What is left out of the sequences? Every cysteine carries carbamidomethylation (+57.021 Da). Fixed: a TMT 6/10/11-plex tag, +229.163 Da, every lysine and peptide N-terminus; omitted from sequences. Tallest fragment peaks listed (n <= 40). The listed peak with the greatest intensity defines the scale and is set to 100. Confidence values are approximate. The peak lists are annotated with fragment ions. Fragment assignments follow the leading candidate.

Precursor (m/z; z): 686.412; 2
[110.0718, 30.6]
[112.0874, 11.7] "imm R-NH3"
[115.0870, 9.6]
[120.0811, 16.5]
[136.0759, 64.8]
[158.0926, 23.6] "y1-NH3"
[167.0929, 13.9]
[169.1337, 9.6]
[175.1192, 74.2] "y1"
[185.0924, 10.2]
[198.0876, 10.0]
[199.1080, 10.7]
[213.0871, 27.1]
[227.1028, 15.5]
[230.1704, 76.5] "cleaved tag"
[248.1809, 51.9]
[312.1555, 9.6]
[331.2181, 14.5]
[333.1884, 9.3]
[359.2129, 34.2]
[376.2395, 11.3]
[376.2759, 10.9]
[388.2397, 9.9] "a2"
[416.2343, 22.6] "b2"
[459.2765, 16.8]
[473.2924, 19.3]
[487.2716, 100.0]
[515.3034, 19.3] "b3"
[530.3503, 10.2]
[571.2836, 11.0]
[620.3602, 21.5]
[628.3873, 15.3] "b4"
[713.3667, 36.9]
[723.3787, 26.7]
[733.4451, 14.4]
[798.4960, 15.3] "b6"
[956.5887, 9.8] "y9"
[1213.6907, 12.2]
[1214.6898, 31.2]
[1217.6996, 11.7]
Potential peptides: {"GEVIGINTAIR": "secure"}
Modified residues: only the fixed ones; Share of listed intensity explained: 29%; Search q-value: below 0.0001; Observed mass: 1370.809 Da; Order not shown by the fragments: G1-E2, G5-I6, N7-I10

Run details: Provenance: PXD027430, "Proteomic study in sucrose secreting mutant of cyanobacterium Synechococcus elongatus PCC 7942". Source species: Synechococcus elongatus PCC 7942 = FACHB-805. Proteins were digested with trypsin. Analysis was carried out on Q Exactive HF.